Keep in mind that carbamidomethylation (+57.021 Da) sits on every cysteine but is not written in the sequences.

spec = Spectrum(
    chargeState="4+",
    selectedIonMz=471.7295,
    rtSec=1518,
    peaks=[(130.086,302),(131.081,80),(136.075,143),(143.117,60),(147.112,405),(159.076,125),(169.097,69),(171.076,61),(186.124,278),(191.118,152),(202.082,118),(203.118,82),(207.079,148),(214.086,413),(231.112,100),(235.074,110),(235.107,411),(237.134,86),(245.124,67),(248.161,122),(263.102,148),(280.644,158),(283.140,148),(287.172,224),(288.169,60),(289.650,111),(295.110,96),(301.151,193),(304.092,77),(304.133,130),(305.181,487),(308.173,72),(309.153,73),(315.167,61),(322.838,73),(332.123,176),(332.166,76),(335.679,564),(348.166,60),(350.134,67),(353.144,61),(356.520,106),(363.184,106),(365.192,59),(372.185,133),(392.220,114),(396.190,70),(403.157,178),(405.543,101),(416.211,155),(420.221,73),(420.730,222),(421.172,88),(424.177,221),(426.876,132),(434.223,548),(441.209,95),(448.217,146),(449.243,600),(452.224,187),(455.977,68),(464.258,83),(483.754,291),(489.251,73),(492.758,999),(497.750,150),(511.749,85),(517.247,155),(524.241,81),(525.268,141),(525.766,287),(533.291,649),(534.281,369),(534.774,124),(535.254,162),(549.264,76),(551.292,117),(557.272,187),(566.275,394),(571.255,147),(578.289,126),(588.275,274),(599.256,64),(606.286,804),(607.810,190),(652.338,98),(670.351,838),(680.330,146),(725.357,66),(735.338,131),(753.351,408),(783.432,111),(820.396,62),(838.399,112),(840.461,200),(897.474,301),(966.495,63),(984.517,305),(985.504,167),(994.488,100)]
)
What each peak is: -
Best match: no peptide assigned
Precursor neutral mass: 1882.889 Da

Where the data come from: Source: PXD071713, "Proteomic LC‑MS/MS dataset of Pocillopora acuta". The biological material was derived from Pocillopora acuta. Experimental condition: material: whole larvae (pool of 10); time: stage 4 settler. Proteolysis: trypsin. Tandem mass spectra were obtained on Q Exactive HF by means of HCD fragmentation.